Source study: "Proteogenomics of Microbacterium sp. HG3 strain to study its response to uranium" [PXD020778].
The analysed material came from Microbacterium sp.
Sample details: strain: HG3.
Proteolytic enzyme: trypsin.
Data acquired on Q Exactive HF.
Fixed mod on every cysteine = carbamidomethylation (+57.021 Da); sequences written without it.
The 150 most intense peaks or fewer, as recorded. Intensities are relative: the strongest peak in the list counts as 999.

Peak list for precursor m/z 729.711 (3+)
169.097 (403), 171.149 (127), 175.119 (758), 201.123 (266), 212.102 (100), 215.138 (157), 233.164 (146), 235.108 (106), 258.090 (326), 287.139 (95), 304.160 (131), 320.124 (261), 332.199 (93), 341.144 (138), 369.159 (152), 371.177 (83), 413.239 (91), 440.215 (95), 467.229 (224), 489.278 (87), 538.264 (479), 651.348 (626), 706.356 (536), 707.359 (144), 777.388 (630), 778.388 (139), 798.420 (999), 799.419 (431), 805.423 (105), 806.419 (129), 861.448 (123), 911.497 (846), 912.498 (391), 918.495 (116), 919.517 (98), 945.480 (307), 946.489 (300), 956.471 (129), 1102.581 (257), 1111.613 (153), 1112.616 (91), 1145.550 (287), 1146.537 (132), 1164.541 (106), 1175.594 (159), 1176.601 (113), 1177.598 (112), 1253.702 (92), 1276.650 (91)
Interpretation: SRGIYEAPAMSLLFIAYER
Certainty: very strong
Close rivals: none in contention
Intensity explained: 73%
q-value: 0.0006
From protein: Argininosuccinate synthase (argG, A0ACD4B6H0)
Observed mass: 2186.111 Da
Residues the ladder does not order: S1-E6, P8-A9, S11-L12
Annotated peaks:
| m/z | ion |
|---|---|
| 798.420 | y6 |
| 911.497 | y7 |
| 175.119 | y1 |
| 777.388 | b7 |
| 651.348 | y5 |
| 706.356 | b6 |
| 538.264 | y4 |
| 799.419 | y6 iso1 |
| 169.097 | int(AP) |
| 912.498 | y7 iso1 |
| 945.480 | b9 |
| 946.489 | b9 iso1 |
| 1145.550 | b11-H2O |
| 201.123 | int(SL) |
| 467.229 | y3 |
| 1111.613 | y9 |
| 707.359 | b6 iso1 |
| 778.388 | b7 iso1 |
| 1146.537 | b11-NH3 |
| 304.160 | y2 |
| 235.108 | int(AY) |
| 287.139 | y2-NH3 |
| 332.199 | int(FIA) |
| 1112.616 | y9 iso1 |
| 1276.650 | b12 |
| 371.177 | int(APAM) |